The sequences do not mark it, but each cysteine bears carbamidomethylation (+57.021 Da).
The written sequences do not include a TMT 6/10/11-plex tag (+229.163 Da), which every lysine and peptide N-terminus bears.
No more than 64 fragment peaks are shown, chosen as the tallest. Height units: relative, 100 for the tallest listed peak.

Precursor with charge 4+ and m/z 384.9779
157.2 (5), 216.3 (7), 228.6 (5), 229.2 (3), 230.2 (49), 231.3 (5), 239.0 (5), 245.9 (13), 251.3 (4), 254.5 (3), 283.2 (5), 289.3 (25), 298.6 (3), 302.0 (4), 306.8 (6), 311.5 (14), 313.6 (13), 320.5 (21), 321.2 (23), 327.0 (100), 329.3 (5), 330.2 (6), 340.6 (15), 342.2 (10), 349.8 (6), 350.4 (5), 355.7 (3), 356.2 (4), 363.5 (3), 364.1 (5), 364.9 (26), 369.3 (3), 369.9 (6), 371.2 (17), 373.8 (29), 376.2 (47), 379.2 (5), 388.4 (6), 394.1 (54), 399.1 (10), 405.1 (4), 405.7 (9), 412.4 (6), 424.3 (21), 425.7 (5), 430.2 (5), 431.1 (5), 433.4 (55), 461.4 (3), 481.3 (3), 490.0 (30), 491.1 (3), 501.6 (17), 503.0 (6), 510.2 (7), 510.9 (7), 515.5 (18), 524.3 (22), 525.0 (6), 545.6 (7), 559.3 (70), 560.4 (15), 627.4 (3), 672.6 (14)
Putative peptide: VTEIHTHNK (99%)
Elemental formula: C62[13C]8H115N17[15N]2O19 | Monoisotopic mass: 1535.8826 Da | Intensity explained: 51% | Backbone bonds with an ion: 8 of 8 | Source protein: Tumor necrosis factor alpha-induced protein 8-like protein 3 (Tnfaip8l3, Q3TBL6) | Location: 63-71 | Species: Mus musculus | Precursor neutral mass: 1535.882 Da
Ion assignments:
157.2 5 n/a
216.3 7 n/a
228.6 5 n/a
229.2 3 n/a
230.2 49 n/a
231.3 5 n/a
239.0 5 n/a
245.9 13 y2++
251.3 4 n/a
254.5 3 n/a
283.2 5 n/a
289.3 25 y5+++
298.6 3 n/a
302.0 4 n/a
306.8 6 n/a
311.5 14 n/a
313.6 13 n/a
320.5 21 n/a
321.2 23 n/a
327.0 100 y6+++
329.3 5 b1
330.2 6 n/a
340.6 15 n/a
342.2 10 n/a
349.8 6 n/a
350.4 5 n/a
355.7 3 n/a
356.2 4 n/a
363.5 3 n/a
364.1 5 n/a
364.9 26 y4++
369.3 3 n/a
369.9 6 n/a
371.2 17 n/a
373.8 29 n/a
376.2 47 y1
379.2 5 n/a
388.4 6 n/a
394.1 54 n/a
399.1 10 n/a
405.1 4 n/a
405.7 9 b5++
412.4 6 n/a
424.3 21 y5-H2O++
425.7 5 n/a
430.2 5 b2
431.1 5 n/a
433.4 55 y5++
461.4 3 n/a
481.3 3 n/a
490.0 30 y6++
491.1 3 n/a
501.6 17 n/a
503.0 6 n/a
510.2 7 n/a
510.9 7 n/a
515.5 18 b7-H2O++
524.3 22 b7++
525.0 6 n/a
545.6 7 n/a
559.3 70 b3
560.4 15 b3 isotope
627.4 3 y3
672.6 14 n/a

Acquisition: In terms of species, the sample is from Mus musculus. Sample details: strain: C57BL/6J background; material: hippocampus; time: postnatal day 20; extract: total proteome (phospho-enrichment flow-through), high-pH reversed-phase fraction; tmt mix: 5 control and 5 Ndr1/2 double knockout hippocampi; fraction: high-pH fraction 4. The sample was digested using trypsin. Instrument used: Orbitrap Eclipse. Fragmentation used: CID. The fragment scans are low resolution (about ±0.5 m/z).